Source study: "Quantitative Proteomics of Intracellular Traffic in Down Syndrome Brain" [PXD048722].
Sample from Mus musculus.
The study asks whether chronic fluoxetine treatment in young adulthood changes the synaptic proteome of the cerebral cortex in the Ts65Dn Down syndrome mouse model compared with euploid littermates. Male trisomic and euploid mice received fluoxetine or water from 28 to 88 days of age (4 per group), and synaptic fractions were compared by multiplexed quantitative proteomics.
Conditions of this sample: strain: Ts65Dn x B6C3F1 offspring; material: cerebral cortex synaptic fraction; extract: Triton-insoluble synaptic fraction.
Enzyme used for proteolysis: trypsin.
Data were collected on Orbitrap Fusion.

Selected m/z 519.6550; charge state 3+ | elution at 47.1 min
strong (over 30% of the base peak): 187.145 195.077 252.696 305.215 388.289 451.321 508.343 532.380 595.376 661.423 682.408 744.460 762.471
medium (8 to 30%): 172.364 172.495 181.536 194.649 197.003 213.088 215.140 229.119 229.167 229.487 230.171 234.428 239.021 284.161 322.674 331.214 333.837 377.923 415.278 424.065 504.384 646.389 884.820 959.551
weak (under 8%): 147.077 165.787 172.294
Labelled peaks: 451.321 (y_1); 508.343 (y_2); 595.376 (y_3); 682.408 (y_4); 532.380 (b_2); 661.423 (b_3); 331.214 (b_3++); 762.471 (b_4); 744.460 (b_4-H2O); 504.384 (a_2); 187.145 (int(TI-CO)); 215.140 (int(TI)); 229.119 (int(VE)); 305.215 (whole tag)
Top candidate: K[TMTpro]VETISSGK[TMTpro]
Posterior probability: 0.95
Mass error: +0.1 ppm; Bond coverage: 7 of 8; From protein: G protein-regulated inducer of neurite outgrowth 1 (Gprin1, Q3UNH4); Stretches of unproven order: K1-V2